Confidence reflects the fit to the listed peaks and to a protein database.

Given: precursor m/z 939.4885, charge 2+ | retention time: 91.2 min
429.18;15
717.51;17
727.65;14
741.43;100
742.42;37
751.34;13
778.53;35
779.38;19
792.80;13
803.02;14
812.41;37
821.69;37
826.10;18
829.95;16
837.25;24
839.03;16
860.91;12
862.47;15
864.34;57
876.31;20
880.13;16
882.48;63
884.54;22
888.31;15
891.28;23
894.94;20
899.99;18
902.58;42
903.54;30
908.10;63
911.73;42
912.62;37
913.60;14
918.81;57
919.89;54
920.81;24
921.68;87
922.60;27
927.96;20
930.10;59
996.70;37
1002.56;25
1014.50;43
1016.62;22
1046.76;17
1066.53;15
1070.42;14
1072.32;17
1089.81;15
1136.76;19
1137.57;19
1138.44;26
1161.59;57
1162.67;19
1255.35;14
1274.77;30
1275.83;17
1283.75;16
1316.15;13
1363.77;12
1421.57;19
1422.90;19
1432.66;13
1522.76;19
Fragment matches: y7 (741.43); y8 (812.41); y9 (1014.50); y10 (1161.59); y11 (1274.77); b6 (717.51); b7 (864.34); b8 (1066.53); b11 (1363.77); b12-H2O (1432.66); a4 (429.18); y7+i (742.42); y10+i (1162.67); y11+i (1275.83)
Top hit: EDLVFIFW[Oxidation]APESAPLK
Estimated probability: 0.40
Neutral mass: 1876.962 Da

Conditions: The sample: organism: Homo sapiens; material: carotid artery tissue extracellular vesicles. Digestion enzyme: trypsin. Instrument = Orbitrap Fusion Lumos; fragmentation = CID. The fragment scans are low resolution (about ±0.5 m/z).